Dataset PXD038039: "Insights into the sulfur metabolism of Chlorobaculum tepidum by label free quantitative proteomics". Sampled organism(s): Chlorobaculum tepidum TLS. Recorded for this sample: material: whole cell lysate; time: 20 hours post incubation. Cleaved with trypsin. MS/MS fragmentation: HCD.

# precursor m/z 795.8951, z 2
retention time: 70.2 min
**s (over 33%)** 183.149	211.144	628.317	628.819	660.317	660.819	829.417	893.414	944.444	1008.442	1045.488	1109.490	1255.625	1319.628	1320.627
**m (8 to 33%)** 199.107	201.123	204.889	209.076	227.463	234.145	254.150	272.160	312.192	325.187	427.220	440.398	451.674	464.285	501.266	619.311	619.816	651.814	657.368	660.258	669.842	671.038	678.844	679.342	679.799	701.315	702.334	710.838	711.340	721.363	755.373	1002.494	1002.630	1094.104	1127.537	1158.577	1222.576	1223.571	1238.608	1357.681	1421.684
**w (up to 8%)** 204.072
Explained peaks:
mz,ion
234.15,y(2)
721.36,y(6)
893.41,y(8)
1008.44,y(9)
1109.49,y(10)
1222.58,y(11)
1319.63,y(12)
660.32,y(12)++
710.84,y(13)++
272.16,b(3)
501.27,y(5)-CH4SO
657.37,y(6)-CH4SO
829.42,y(8)-CH4SO
944.44,y(9)-CH4SO
1045.49,y(10)-CH4SO
1158.58,y(11)-CH4SO
1255.63,y(12)-CH4SO
628.32,y(12)-CH4SO++
678.84,y(13)-CH4SO++
702.33,y(13)-NH3++
254.15,b(3)-H2O
464.29,b(5)-H2O
312.19,internal TPL
427.22,internal PLTD
628.82,y(12)-CH4SO++ M+1
660.82,y(12)++ M+1
711.34,y(13)++ M+1
1223.57,y(11) M+1
1320.63,y(12) M+1
Match: AVTPLTDGDRPM[+15.9949]SSK
Probability: 0.98
Next best: none found
PTMs: oxidation on M12
Calculated mass: 1589.7719 Da
Cleavages seen: 8 of 14
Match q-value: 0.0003
From protein: Porin domain-containing protein (CT0893, Q8KE01)
Protein's organism: Chlorobaculum tepidum